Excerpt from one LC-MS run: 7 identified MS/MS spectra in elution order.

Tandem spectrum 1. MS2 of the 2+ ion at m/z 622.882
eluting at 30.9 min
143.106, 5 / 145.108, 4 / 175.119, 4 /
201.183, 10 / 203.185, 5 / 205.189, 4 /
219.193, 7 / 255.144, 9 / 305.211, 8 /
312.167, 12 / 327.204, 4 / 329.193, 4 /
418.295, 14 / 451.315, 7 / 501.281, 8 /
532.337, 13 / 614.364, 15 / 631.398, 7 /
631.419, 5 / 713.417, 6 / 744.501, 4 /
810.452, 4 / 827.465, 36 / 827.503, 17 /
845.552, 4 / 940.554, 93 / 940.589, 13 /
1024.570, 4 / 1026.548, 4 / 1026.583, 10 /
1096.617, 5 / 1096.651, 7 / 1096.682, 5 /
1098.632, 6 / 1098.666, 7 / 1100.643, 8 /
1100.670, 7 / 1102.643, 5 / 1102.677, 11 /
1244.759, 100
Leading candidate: [iTRAQ8plex]-LNVITAGPR (secure, 99%)
Fragment assignments: 175.12 y1, 329.19 y3, 501.28 y5, 614.36 y6, 713.42 y7, 827.47 y8, 418.30 b1, 532.34 b2, 631.40 b3, 744.50 b4, 845.55 b5, 255.14 y2-NH3, 312.17 y3-NH3, 810.45 y8-NH3, 1244.76 precursor, 327.20 NVI internal, 305.21 cleaved tag

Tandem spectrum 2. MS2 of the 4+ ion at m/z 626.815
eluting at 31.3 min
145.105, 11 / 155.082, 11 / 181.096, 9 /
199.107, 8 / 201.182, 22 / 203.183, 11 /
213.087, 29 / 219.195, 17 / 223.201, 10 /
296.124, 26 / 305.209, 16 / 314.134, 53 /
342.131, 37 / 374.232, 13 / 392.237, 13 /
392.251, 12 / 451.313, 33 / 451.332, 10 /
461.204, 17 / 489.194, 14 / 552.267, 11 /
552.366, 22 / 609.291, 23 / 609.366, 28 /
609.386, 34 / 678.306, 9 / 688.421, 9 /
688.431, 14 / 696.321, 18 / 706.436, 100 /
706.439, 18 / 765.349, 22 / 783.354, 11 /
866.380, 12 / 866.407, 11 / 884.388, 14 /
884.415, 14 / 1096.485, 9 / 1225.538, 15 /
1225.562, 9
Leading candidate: [iTRAQ8plex]-SC[Carbamidomethyl]GSSTPDEFPTDIPGTK[iTRAQ8plex] (secure, 99%)
Fragment assignments: 451.31 y1, 552.37 y2, 609.39 y3, 706.44 y4, 392.25 b1, 552.27 b2, 609.29 b3, 696.32 b4, 783.35 b5, 884.42 b6, 1096.49 b8, 1225.54 b9, 688.43 y4-H2O, 678.31 b4-H2O, 765.35 b5-H2O, 866.41 b6-H2O, 296.12 TPD-H2O internal, 314.13 TPD internal, 342.13 PDE internal, 461.20 FPTD internal, 489.19 PDEF internal

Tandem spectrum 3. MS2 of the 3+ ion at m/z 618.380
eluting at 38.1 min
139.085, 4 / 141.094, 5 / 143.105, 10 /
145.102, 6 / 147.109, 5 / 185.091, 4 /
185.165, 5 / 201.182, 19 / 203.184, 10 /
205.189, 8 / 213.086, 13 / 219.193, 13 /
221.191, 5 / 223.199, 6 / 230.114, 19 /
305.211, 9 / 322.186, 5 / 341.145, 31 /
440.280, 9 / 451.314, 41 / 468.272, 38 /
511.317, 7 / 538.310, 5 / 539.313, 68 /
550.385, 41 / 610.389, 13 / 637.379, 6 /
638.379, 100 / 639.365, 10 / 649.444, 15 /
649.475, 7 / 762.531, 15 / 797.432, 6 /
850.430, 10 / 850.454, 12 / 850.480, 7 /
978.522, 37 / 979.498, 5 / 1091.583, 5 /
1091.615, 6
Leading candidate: [iTRAQ8plex]-YAVPDQILVVK[iTRAQ8plex] (secure, 99%)
Fragment assignments: 451.31 y1, 550.39 y2, 649.44 y3, 762.53 y4, 468.27 b1, 539.31 b2, 638.38 b3, 850.45 b5, 978.52 b6, 1091.62 b7, 440.28 a1, 511.32 a2, 610.39 a3, 185.09 PD-CO internal, 213.09 PD internal, 341.15 PDQ internal, 305.21 cleaved tag

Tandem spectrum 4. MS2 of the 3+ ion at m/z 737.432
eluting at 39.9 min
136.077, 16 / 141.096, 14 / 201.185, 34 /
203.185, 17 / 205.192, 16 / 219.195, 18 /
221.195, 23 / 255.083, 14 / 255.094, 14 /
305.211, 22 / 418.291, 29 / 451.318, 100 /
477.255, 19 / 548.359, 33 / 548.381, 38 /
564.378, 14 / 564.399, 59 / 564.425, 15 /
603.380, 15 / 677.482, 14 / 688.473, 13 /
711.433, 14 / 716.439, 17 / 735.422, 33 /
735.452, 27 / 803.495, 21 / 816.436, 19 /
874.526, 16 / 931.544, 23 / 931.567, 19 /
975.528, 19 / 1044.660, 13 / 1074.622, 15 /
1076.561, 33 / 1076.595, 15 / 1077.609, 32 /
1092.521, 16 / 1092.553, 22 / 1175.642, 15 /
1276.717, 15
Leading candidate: [iTRAQ8plex]-LQGLSASDVTEQIIK[iTRAQ8plex] (secure, 99%)
Fragment assignments: 451.32 y1, 564.40 y2, 677.48 y3, 418.29 b1, 603.38 b3, 803.50 b5, 874.53 b6, 1076.60 b8, 1175.64 b9, 1276.72 b10, 305.21 cleaved tag

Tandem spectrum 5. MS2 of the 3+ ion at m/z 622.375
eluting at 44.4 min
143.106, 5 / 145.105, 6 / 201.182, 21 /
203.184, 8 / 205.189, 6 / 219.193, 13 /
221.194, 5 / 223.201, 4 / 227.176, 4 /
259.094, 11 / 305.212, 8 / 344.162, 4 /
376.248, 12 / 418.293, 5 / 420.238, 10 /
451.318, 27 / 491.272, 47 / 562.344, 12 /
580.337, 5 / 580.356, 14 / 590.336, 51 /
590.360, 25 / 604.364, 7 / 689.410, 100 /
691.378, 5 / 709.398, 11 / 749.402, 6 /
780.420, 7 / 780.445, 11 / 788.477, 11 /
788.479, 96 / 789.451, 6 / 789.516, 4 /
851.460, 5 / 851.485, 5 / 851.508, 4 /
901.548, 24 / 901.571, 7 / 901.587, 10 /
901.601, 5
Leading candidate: [iTRAQ8plex]-ADVVVLLAAEEK[iTRAQ8plex] (secure, 99%)
Fragment assignments: 451.32 y1, 580.36 y2, 709.40 y3, 780.45 y4, 851.49 y5, 376.25 b1, 491.27 b2, 590.34 b3, 689.41 b4, 788.48 b5, 901.57 b6, 562.34 a3, 227.18 LL internal, 305.21 cleaved tag

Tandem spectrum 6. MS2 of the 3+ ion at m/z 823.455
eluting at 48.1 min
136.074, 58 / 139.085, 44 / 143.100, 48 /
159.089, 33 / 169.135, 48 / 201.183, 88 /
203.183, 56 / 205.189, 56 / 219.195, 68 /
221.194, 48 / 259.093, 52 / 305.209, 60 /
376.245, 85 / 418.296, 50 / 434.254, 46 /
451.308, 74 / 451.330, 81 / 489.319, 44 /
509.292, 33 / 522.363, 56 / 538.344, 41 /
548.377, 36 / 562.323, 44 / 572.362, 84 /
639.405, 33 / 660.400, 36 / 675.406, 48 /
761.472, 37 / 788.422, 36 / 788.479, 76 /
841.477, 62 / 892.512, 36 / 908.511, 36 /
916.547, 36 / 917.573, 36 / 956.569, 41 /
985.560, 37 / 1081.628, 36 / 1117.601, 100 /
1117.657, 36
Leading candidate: [iTRAQ8plex]-AIGNTFFDAGAAEFLTSK[iTRAQ8plex] (probable, 90%)
Fragment assignments: 538.34 y2, 639.41 y3, 376.25 b1, 660.40 b4, 908.51 b6, 1081.63 y7-H2O

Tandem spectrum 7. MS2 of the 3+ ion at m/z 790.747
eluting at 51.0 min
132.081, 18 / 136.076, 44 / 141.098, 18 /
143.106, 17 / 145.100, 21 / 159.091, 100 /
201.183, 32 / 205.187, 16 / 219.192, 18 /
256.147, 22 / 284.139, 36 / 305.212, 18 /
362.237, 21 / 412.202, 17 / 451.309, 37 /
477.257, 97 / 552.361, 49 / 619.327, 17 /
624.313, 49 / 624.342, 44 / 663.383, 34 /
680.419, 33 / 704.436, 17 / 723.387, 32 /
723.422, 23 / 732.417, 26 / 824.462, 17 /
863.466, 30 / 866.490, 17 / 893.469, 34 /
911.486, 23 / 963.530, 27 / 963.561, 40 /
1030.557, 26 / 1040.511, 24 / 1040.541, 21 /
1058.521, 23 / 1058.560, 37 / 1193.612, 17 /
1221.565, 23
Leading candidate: [iTRAQ8plex]-GDFVTSFYWPWQTK[iTRAQ8plex] (secure, 99%)
Fragment assignments: 451.31 y1, 552.36 y2, 680.42 y3, 866.49 y4, 963.56 y5, 362.24 b1, 477.26 b2, 624.34 b3, 723.39 b4, 911.49 b6, 1058.56 b7, 663.38 y3-NH3, 893.47 b6-H2O, 1040.54 b7-H2O, 284.14 WP internal, 136.08 imm Y, 159.09 imm W, 305.21 cleaved tag

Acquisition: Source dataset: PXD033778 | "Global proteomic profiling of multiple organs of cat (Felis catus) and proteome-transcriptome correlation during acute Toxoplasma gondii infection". The sample is from Felis catus. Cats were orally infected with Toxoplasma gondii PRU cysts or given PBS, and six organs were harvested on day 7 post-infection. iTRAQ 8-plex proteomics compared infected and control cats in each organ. Recorded for this sample: time: 7 days post-infection. Proteins were digested with trypsin. Data were collected on TripleTOF 5600.